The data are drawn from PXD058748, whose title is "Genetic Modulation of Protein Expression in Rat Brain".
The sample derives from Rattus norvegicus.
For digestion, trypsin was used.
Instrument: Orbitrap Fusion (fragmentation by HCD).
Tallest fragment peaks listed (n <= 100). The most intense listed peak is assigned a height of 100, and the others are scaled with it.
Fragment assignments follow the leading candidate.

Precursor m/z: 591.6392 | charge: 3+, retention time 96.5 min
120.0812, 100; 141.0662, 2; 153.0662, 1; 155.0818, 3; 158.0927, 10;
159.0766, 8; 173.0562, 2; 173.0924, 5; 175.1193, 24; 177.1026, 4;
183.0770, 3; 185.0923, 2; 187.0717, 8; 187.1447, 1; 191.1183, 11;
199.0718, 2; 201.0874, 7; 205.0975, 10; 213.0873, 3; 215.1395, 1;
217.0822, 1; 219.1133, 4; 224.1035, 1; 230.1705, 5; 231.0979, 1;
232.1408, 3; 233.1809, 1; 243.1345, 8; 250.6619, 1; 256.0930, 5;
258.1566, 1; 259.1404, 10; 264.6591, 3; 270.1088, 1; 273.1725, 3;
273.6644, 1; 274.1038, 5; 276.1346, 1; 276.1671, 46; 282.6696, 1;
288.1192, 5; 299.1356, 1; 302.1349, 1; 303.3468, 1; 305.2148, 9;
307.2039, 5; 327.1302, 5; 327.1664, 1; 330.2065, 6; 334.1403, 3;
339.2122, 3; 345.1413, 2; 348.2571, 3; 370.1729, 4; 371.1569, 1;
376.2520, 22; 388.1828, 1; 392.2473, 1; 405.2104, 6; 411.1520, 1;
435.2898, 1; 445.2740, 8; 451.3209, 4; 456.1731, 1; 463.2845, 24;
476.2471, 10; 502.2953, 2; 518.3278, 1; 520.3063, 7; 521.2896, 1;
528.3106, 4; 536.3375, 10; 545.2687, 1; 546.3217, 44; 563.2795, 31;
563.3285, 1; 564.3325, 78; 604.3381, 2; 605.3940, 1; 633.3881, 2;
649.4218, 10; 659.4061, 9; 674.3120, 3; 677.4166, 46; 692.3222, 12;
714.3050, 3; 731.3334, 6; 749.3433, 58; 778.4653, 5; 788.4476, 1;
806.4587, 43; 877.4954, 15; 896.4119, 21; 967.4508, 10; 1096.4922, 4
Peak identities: 120.08 is imm(F); 141.07 is int SA-H2O; 158.09 is y1-NH3; 159.08 is int SA; 173.09 is int EA-CO; 175.12 is y1; 177.10 is int FG-CO; 183.08 is int EA-H2O; 187.07 is int GE; 187.14 is int TL-CO; 191.12 is int AF-CO; 199.07 is int ES-H2O; 201.09 is int EA; 205.10 is int FG; 213.09 is int ET-H2O; 215.14 is int TL; 217.08 is int ES; 219.11 is int AF; 231.10 is int ET; 243.13 is int LE; 256.09 is int GES-H2O; 258.16 is y2-H2O; 259.14 is y2-NH3; 270.11 is int ESA-H2O; 274.10 is int GES; 276.13 is int AFG; 276.17 is y2; 288.12 is int ESA; 302.13 is int AET; 305.21 is whole tag; 334.14 is int FGE; 345.14 is int GESA; 348.26 is a1; 376.25 is b1; 388.18 is y3-NH3; 405.21 is y3; 435.29 is a2; 445.27 is b2-H2O; 463.28 is b2; 476.25 is y4; 536.34 is a3; 545.27 is y5-H2O; 546.32 is b3-H2O; 563.28 is y5; 564.33 is b3; 649.42 is a4; 659.41 is b4-H2O; 674.31 is y6-H2O; 677.42 is b4; 692.32 is y6; 731.33 is y7-H2O; 749.34 is y7; 778.47 is a5; 788.45 is b5-H2O; 806.46 is b5; 877.50 is b6; 896.41 is y8; 967.45 is y9; 1096.49 is y10
Match: [TMTpro]-ASTLEAFGESAETR
Certainty: very high, 99%
Chemical formula: C69[13C]7H122N18[15N]2O28 | Mass error: +2.5 ppm | Matched intensity: 90% | Backbone bonds with an ion: 13 of 13 | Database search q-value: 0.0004 | Neutral mass: 1771.896 Da | Stretches of unproven order: none